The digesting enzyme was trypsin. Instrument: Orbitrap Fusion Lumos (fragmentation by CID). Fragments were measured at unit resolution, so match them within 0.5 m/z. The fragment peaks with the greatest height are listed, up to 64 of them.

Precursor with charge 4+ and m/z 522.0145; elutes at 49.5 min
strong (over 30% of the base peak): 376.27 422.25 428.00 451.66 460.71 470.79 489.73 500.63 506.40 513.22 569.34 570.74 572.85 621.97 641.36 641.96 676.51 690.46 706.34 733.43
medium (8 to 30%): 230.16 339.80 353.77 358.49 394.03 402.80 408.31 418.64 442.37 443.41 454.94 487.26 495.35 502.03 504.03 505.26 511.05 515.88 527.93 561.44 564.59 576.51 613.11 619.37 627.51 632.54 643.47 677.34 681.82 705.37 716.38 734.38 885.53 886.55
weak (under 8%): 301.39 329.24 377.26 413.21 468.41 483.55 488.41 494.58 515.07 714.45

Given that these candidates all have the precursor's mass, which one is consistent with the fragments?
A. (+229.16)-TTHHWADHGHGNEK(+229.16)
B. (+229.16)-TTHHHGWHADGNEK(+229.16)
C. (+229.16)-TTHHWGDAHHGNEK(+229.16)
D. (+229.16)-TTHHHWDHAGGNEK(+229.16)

Candidate D: (+229.16)-TTHHHWDHAGGNEK(+229.16). The matched b and y ions number 18 for A, 20 for B, 17 for C and 24 for D.

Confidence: 0.99
Assigned peaks:
- b4++, 353.77
- y1, 376.27
- y1 isotope, 377.26
- y6++, 402.80
- b5++, 422.25
- b8+++, 428.00
- b9+++, 451.66
- y10+++, 460.71
- b11+++, 489.73
- y2, 505.26
- b12+++, 527.93
- b3, 569.34
- b13+++, 570.74
- b7++, 572.85
- y3, 619.37
- y9++, 621.97
- b8-H2O++, 632.54
- b8++, 641.36
- y4, 676.51
- y4 isotope, 677.34
- y10++, 690.46
- b10++, 705.37
- b4, 706.34
- y5-NH3, 716.38
- y5, 733.43
- y5 isotope, 734.38